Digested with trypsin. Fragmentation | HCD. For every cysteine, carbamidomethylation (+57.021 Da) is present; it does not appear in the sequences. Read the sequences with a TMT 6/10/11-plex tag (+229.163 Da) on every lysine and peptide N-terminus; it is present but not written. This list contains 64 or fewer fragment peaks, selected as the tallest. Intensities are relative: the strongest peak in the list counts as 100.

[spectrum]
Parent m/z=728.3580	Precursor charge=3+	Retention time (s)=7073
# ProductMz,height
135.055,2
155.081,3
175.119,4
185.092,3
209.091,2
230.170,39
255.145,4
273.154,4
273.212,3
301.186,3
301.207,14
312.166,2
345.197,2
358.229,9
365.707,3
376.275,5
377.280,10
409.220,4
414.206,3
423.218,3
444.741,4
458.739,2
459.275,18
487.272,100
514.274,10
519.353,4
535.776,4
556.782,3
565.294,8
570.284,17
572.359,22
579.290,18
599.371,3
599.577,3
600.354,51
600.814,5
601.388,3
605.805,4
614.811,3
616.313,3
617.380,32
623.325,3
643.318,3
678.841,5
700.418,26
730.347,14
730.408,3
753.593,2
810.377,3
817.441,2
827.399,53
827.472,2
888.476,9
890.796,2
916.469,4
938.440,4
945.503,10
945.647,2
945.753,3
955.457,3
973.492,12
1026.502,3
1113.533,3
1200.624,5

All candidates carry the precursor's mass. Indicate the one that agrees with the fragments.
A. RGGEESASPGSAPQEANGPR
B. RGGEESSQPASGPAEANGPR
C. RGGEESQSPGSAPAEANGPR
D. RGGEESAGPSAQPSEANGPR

Option D, RGGEESAGPSAQPSEANGPR. The matched b and y ions number 8 for A, 8 for B, 8 for C and 18 for D.

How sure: near certain
What each peak is:
| m/z | ion |
|---|---|
| 175.119 | y1 |
| 230.170 | whole tag |
| 255.145 | y2-NH3 |
| 312.166 | y3-NH3 |
| 414.206 | y8²⁺ |
| 423.218 | b6²⁺ |
| 458.739 | b7²⁺ |
| 514.274 | y5 |
| 535.776 | b9²⁺ |
| 570.284 | b10-H2O²⁺ |
| 579.290 | b10²⁺ |
| 605.805 | y12²⁺ |
| 614.811 | b11²⁺ |
| 643.318 | y6 |
| 678.841 | b12²⁺ |
| 730.347 | y7 |
| 810.377 | y8-NH3 |
| 827.399 | y8 |
| 888.476 | a7 |
| 916.469 | b7 |
| 938.440 | y9-NH3 |
| 945.503 | a8 |
| 955.457 | y9 |
| 973.492 | b8 |
| 1026.502 | y10 |
| 1113.533 | y11 |